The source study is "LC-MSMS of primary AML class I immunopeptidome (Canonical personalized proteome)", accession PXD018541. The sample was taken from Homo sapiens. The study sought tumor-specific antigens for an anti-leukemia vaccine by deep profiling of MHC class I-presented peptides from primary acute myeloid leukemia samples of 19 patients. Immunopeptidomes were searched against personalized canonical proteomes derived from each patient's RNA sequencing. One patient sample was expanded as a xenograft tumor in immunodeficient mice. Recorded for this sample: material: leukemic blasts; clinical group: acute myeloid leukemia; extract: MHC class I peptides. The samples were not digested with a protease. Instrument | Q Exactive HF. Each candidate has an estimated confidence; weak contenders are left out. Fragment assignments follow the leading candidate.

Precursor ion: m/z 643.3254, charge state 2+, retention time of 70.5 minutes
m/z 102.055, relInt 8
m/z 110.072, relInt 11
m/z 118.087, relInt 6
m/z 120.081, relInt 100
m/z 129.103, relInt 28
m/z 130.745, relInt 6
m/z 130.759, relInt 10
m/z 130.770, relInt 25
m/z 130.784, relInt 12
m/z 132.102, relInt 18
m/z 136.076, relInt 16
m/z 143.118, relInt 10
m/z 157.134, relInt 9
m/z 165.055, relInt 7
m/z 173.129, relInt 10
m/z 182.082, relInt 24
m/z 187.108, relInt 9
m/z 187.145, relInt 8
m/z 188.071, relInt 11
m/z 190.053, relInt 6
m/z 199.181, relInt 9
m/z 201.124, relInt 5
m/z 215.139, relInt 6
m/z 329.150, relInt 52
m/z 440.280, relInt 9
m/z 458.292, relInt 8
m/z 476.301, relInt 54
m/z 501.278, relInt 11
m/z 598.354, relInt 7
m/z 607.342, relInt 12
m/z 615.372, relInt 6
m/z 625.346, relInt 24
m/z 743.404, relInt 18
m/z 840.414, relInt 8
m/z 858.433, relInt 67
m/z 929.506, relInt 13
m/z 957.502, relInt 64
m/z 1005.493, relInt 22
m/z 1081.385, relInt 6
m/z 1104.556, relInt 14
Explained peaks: y1 +Y = 182.08 | y2 +F = 329.15 | b4 = 501.28 | b6 +IE = 743.40 | b7 +D = 858.43 | b8 +V = 957.50 | b7-H2O = 840.41 | a8 = 929.51 | Imm-E = 102.06 | Imm-F = 120.08 | Imm-Y = 136.08
Interpretation: RTKDIEDVFY
Confidence in the match: very high
Other candidates: -
PTMs: none; Elemental formula: C58H88N14O19; Monoisotopic mass: 1284.6350 Da; Mass error: +1.0 ppm; Explained intensity: 51%; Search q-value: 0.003; Protein match: Serine/arginine-rich splicing factor 1 (SRSF1, Q07955); Species: Homo sapiens; Observed mass: 1284.636 Da; Residues whose order the peaks leave open: R1-D4, I5-E6